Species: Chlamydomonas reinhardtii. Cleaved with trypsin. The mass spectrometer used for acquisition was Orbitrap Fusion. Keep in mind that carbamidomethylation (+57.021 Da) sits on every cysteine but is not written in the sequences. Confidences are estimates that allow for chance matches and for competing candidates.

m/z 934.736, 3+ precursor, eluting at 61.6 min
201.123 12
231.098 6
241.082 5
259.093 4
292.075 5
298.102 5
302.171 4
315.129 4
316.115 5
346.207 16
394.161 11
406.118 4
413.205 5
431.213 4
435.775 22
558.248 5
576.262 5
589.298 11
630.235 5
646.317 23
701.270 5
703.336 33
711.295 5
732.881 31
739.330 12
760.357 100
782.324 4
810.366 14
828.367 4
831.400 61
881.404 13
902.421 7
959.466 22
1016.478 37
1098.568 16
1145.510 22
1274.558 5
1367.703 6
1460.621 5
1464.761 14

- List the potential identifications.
  1) TVTEYYAAGAGEEGEEEGGAAGGGGGEAQK | near certain, 99%

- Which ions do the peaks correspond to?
  y3 at 346.207, y6 at 589.298, y7 at 646.317, y8 at 703.336, y9 at 760.357, y10 at 831.400, y11 at 902.421, y12 at 959.466, y13 at 1016.478, y14 at 1145.510, y15 at 1274.558, y17 at 1460.621, b2 at 201.123, b3 at 302.171, b4 at 431.213, b7 at 828.367, b4-H2O at 413.205, b5-H2O at 576.262, b6-H2O at 739.330, b7-H2O at 810.366, b8-H2O at 881.404, int TE at 231.098, int EE-H2O at 241.082, int EE at 259.093, int GEE-H2O at 298.102, int GAGE at 315.129, int GEE at 316.115, int TEY at 394.161

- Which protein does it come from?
  Peptidase M16C associated domain-containing protein (CHLRE_01g020918v5, A0A2K3E651), residues 351 to 380.

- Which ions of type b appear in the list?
  b2, b3, b4 and b7.